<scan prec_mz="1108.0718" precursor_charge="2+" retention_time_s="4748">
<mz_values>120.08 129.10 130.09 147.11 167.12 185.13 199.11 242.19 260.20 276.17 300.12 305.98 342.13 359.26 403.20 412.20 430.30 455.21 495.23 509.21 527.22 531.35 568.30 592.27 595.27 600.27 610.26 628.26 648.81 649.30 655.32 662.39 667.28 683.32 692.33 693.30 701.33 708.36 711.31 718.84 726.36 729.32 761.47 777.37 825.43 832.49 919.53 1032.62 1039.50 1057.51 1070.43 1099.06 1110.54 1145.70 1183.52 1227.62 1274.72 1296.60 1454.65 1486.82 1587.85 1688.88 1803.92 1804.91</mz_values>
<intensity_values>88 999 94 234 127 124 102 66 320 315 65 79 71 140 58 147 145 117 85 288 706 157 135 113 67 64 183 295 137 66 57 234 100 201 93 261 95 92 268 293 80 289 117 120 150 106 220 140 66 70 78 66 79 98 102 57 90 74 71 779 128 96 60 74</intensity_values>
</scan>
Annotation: none
Candidates, best first: none found
Neutral mass: 2214.129 Da

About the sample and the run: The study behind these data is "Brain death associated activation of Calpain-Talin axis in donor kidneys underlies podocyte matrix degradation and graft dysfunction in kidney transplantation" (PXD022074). The sample was obtained from Homo sapiens. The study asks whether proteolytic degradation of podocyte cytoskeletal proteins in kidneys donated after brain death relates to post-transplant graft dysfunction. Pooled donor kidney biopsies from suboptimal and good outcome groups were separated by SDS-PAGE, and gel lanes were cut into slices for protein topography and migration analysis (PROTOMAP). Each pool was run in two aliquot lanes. Recorded for this sample: run type: fraction series; material: kidney cortex biopsy, pooled; fraction: gel slice 15. The digesting enzyme was trypsin. Data were collected on Q Exactive HF.